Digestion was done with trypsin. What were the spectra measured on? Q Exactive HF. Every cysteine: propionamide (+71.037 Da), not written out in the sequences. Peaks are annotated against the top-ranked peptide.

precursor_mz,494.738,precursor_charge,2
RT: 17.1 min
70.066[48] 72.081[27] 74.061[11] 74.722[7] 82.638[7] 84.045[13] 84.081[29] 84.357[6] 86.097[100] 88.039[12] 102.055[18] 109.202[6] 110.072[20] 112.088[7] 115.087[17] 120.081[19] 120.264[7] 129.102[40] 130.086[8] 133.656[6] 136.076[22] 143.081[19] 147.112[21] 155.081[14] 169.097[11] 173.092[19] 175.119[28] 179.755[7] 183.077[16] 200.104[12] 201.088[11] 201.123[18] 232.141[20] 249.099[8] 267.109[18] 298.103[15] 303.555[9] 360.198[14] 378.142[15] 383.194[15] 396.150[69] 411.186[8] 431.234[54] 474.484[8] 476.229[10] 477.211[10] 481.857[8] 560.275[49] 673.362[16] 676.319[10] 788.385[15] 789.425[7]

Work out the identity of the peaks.
175.119,y1 +R
232.141,y2 +G
360.198,y3 +Q
431.234,y4 +A
560.275,y5 +E
673.362,y6 +L
788.385,y7 +D
201.088,b2 +EA
183.077,b2-H2O
298.103,b3-H2O
411.186,b4-H2O
102.055,a1
173.092,a2
84.045,immonium E-H2O
86.097,immonium L/I
88.039,immonium D
112.088,immonium R-NH3

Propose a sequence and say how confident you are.
EADLEAQGR (confident)

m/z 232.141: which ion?
The peak at m/z 232.141 comes from y2, that is, the last 2 residues (GR), charge 1+.

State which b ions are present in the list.
b2.